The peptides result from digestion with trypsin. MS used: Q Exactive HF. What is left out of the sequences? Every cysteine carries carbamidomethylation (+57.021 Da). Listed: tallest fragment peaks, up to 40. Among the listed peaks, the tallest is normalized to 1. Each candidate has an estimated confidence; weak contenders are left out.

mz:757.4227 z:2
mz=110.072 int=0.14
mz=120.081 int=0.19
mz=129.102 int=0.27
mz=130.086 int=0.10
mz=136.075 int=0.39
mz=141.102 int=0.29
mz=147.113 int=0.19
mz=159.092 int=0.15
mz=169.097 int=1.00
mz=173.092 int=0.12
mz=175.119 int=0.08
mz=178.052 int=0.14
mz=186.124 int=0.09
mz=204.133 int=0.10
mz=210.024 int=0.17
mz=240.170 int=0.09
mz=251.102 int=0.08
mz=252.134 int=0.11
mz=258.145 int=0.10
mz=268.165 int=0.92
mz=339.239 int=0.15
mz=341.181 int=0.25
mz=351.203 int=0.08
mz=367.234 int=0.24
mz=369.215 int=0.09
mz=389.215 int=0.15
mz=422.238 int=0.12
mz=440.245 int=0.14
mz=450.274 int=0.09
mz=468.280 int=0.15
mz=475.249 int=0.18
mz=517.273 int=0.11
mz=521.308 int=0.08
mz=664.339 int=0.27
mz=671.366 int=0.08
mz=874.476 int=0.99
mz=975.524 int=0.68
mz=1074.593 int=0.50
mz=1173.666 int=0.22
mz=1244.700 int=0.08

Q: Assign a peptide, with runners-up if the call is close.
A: ATPAVVTPIFQNAGK - secure

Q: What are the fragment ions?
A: F immonium 120.08; y1-18 129.10; y1-17 130.09; internal PA-28 141.10; y1 147.11; internal PA 169.10; b2 173.09; y2-18 186.12; y2 204.13; b3-18 252.13; y3-17 258.15; internal PAV 268.17; b4 341.18; internal PAVV 367.23; internal TPAV 369.22; y4 389.22; b5-18 422.24; b5 440.25; internal PAVVT 468.28; y5 517.27; b6-18 521.31; y6 664.34; y8 874.48; y9 975.52; y10 1074.59; y11 1173.67; y12 1244.70

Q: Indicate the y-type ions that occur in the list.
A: y1, y2, y4, y5, y6, y8, y9, y10, y11 and y12.